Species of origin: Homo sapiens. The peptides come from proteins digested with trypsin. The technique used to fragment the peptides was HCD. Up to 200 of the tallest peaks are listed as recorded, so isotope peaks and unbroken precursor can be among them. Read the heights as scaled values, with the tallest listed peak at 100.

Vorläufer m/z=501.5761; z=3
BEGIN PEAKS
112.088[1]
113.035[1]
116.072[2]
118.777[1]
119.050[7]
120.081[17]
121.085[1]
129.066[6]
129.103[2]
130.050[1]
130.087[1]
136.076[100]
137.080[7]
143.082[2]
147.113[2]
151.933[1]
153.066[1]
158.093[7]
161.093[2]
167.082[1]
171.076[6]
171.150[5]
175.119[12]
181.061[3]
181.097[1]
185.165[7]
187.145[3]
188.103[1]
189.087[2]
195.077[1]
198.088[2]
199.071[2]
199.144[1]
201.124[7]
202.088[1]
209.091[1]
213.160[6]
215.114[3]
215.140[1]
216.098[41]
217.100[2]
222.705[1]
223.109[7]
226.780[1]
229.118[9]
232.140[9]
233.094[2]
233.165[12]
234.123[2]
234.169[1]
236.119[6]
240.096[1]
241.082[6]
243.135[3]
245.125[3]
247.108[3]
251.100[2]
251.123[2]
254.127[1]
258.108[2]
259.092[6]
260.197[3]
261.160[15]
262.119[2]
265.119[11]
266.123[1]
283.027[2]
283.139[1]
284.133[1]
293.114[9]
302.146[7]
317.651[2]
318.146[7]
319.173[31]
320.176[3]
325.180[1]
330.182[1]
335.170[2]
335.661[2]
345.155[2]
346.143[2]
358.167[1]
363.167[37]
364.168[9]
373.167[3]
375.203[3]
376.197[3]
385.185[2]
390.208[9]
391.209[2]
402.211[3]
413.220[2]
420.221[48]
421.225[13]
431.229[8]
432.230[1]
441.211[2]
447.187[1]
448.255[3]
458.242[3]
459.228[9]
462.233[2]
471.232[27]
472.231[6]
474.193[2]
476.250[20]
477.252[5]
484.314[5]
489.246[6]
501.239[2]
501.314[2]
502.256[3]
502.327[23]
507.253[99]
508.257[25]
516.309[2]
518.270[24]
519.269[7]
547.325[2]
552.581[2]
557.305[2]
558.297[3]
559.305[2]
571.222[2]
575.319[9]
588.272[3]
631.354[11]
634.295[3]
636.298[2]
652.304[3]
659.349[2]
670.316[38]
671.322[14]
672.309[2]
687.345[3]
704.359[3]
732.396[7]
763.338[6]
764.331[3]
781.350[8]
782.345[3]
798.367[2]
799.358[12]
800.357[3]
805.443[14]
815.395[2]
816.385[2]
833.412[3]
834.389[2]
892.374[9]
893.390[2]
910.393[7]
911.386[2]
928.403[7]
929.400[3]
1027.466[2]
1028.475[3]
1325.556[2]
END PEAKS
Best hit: TNFLVEEYSTSGR, 99%
Elemental formula: C65H99N17O24
Monoisotopic mass: 1501.7049 Da
Precursor error: +1.1 ppm
Intensity explained: 71%
Precursor neutral mass: 1501.706 Da
Assignments: 112.09: R-NH3 immonium; 120.08: F immonium; 121.09: F immonium isotope; 136.08: Y immonium; 137.08: Y immonium isotope; 158.09: y(1)-NH3+; 161.09: int(ST-CO); 171.08: int(ST-H2O); 175.12: y(1)+; 185.17: int(LV-CO); 188.10: a(2)+; 189.09: int(ST); 198.09: b(2)-H2O+; 199.07: b(2)-NH3+; 201.12: int(VE-CO); 213.16: int(LV); 215.11: y(2)-NH3+; 216.10: b(2)+; 217.10: b(2)+ isotope; 229.12: int(VE); 232.14: y(2)+; 233.17: int(FL-CO); 234.12: int(NF-CO); 234.17: int(FL-CO) isotope; 241.08: int(EE-H2O); 245.13: y(5)-H2O++; 254.13: y(5)++; 259.09: int(EE); 261.16: int(FL); 262.12: int(NF); 265.12: int(EY-CO); 266.12: int(EY-CO) isotope; 293.11: int(EY); 302.15: y(3)-NH3+; 319.17: y(3)+; 320.18: y(3)+ isotope; 335.17: a(3)+; 335.66: y(6)++; 345.16: b(3)-H2O+; 346.14: b(3)-NH3+; 363.17: b(3)+; 364.17: b(3)+ isotope; 375.20: int(NFL); 402.21: y(4)-H2O+; 420.22: y(4)+; 421.23: y(4)+ isotope; 448.26: a(4)+; 458.24: b(4)-H2O+; 459.23: b(4)-NH3+; 476.25: b(4)+; 477.25: b(4)+ isotope; 489.25: y(5)-H2O+; 507.25: y(5)+; 508.26: y(5)+ isotope; 547.33: a(5)+; 557.31: b(5)-H2O+; 558.30: b(5)-NH3+; 559.31: b(5)-NH3+ isotope; 575.32: b(5)+; 652.30: y(6)-H2O+; 670.32: y(6)+; 671.32: y(6)+ isotope; 704.36: b(6)+; 781.35: y(7)-H2O+; 799.36: y(7)+; 800.36: y(7)+ isotope; 815.40: b(7)-H2O+; 816.39: b(7)-NH3+; 833.41: b(7)+; 910.39: y(8)-H2O+; 928.40: y(8)+; 929.40: y(8)+ isotope; 1027.47: y(9)+; 1028.48: y(9)+ isotope